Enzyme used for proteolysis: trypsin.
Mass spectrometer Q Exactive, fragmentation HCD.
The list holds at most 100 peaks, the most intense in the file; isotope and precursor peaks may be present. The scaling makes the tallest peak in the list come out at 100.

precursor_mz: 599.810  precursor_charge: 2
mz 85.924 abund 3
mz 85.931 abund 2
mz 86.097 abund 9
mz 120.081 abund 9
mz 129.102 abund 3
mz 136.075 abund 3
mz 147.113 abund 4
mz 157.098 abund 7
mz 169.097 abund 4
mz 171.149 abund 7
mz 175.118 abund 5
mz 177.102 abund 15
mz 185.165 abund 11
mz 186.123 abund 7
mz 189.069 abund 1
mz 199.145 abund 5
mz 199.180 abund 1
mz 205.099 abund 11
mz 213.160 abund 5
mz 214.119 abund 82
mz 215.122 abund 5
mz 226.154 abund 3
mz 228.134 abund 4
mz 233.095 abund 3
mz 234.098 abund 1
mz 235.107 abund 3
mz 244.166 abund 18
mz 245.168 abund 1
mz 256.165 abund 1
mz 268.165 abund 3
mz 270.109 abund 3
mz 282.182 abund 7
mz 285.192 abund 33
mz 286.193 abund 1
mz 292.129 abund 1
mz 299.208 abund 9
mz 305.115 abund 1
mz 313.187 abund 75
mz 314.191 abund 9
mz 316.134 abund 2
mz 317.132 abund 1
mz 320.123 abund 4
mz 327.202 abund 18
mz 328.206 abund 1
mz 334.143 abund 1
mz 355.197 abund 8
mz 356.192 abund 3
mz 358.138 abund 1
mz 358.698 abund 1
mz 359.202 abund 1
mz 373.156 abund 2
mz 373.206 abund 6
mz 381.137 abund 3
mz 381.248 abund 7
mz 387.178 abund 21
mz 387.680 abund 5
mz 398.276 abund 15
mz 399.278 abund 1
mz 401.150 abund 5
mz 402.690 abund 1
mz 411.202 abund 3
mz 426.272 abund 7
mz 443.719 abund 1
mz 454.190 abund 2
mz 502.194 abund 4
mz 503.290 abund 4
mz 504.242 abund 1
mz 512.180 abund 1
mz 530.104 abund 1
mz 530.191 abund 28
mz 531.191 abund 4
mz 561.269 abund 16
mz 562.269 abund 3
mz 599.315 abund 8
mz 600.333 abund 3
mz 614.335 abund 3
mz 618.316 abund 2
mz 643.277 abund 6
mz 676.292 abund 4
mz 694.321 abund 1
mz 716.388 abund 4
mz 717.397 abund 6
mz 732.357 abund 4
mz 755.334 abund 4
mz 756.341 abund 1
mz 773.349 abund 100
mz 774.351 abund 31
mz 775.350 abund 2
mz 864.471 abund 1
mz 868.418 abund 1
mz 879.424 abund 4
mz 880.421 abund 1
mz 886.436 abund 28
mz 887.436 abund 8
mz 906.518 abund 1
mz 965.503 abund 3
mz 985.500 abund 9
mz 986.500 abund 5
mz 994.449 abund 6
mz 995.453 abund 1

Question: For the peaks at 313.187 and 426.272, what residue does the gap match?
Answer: The spacing comes out at 113.085. That corresponds to leucine or isoleucine (L/I), residue mass 113.084.

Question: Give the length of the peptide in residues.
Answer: Number of residues: 12.

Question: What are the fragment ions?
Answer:
| m/z | ion |
|---|---|
| 86.10 | imm L/I |
| 129.10 | y1-18 |
| 147.11 | y1 |
| 157.10 | int(GV) |
| 171.15 | int(VV-28) |
| 185.17 | int(VI-28) |
| 186.12 | a3 |
| 189.07 | int(GM) |
| 199.15 | int(VV) |
| 213.16 | int(VI) |
| 214.12 | b3 |
| 215.12 | b3+i |
| 226.15 | y2-18 |
| 244.17 | y2 |
| 245.17 | y2+i |
| 256.17 | int(GVV) |
| 270.11 | int(PDG) |
| 285.19 | a4 |
| 286.19 | a4+i |
| 313.19 | b4 |
| 314.19 | b4+i |
| 355.20 | y3-18 |
| 373.21 | y3 |
| 387.18 | y7^2 |
| 387.68 | y7^2+i |
| 398.28 | a5 |
| 399.28 | a5+i |
| 401.15 | int(PDGM) |
| 426.27 | b5 |
| 443.72 | y8^2 |
| 530.19 | int(PDGME) |
| 531.19 | int(PDGME)+i |
| 561.27 | y5 |
| 562.27 | y5+i |
| 676.29 | y6 |
| 755.33 | y7-18 |
| 756.34 | y7-18+i |
| 773.35 | y7 |
| 774.35 | y7+i |
| 775.35 | y7+2i |
| 868.42 | y8-18 |
| 886.44 | y8 |
| 887.44 | y8+i |
| 985.50 | y9 |
| 986.50 | y9+i |

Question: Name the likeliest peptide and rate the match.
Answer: {"GGVVIPDGMEPK": "high"}